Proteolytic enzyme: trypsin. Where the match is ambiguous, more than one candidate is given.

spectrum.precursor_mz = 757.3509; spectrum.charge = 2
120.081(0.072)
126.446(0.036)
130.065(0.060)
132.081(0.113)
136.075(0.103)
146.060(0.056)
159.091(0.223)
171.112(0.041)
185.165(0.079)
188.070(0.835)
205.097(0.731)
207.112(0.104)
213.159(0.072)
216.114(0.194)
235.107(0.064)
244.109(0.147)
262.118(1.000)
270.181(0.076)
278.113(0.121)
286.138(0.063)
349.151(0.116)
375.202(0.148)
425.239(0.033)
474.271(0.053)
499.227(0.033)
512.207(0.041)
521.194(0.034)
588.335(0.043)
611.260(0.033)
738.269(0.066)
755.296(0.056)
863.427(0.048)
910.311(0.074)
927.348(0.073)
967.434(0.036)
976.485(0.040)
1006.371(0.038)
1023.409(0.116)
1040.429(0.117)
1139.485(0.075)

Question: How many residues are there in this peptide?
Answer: It has 13 residues.

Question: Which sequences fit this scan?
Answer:
#1 AYNYNEDGIVLGW, confident, 99%

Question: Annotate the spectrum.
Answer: 262.118 y2, 205.097 y1, 159.091 imm. W, 375.202 y3, 244.109 y2-H2O, 278.113 YN internal, 1040.429 b9, 349.151 b3, 1023.409 b9-NH3, 207.112 a2, 136.075 imm. Y, 185.165 IV-CO internal, 270.181 GIV internal, 1139.485 b10, 910.311 b8-NH3, 927.348 b8, 213.159 IV internal, 738.269 b6-NH3, 235.107 b2, 286.138 DGI internal, 755.296 b6, 474.271 y4, 512.207 b4, 171.112 GI internal, 521.194 NYNE internal

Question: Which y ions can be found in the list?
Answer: y1, y2, y3 and y4.

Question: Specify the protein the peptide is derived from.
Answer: Pyrroloquinoline quinone-dependent pyranose dehydrogenase beta-propeller domain-containing protein (SMACR_09305, A0A8S8ZWW0), residues 201 to 213.

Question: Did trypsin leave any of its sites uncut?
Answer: Zero.